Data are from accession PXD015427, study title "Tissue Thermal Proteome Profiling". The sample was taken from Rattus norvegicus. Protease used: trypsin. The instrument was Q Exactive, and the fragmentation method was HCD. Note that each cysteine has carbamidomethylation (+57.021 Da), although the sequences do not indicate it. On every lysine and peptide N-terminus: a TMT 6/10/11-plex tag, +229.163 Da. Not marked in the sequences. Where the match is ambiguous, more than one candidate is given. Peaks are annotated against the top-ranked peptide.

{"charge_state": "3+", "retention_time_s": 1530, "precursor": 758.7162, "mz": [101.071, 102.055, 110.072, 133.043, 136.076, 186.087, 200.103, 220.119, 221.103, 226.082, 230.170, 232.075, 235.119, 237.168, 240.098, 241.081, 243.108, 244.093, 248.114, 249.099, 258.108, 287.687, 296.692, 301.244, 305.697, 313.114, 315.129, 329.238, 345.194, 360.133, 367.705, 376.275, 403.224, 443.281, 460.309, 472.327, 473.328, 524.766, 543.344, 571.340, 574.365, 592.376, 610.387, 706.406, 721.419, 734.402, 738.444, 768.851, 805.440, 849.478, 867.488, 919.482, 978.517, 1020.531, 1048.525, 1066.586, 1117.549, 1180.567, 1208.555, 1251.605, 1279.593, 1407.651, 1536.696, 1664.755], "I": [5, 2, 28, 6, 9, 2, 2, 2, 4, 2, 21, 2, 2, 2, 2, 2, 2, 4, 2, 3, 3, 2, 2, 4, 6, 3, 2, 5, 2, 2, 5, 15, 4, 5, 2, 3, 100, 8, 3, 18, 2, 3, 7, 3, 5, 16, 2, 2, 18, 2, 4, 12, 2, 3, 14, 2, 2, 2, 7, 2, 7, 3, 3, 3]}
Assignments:
376.28,y1 +K
473.33,y2 +P
237.17,y2²⁺
610.39,y3 +H
305.70,y3²⁺
738.44,y4 +Q
867.49,y5 +E
1066.59,y7 +AQ
329.24,b1 +V
443.28,b2 +N
571.34,b3 +Q
734.40,b4 +Y
805.44,b5 +A
919.48,b6 +N
1048.53,b7 +E
1208.56,b8 +C
1279.59,b9 +A
1407.65,b10 +Q
1536.70,b11 +E
1664.76,b12 +Q
592.38,y3-H2O
721.42,y4-NH3
849.48,y5-H2O
978.52,y6-NH3
301.24,a1
543.34,a3
706.41,a4
1020.53,a7
1180.57,a8
1251.61,a9
186.09,int. AN
200.10,int. AQ
226.08,int. NE-H2O
232.08,int. CA
235.12,int. HP
240.10,int. QE-H2O
243.11,int. NQ
244.09,int. NE
258.11,int. QE
315.13,int. ANE
360.13,int. CAQ
101.07,imm. Q
102.06,imm. E
110.07,imm. H
133.04,imm. C(cam)
136.08,imm. Y
230.17,cleaved tag
Match: VNQYANECAQEQHPK [very high, 99%]
PTMs: only the fixed ones
Calculated mass: 2273.1265 Da
Mass error: +0.1 ppm
Explained intensity: 88%
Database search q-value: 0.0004
Taxon: Rattus norvegicus
Precursor neutral mass: 2273.127 Da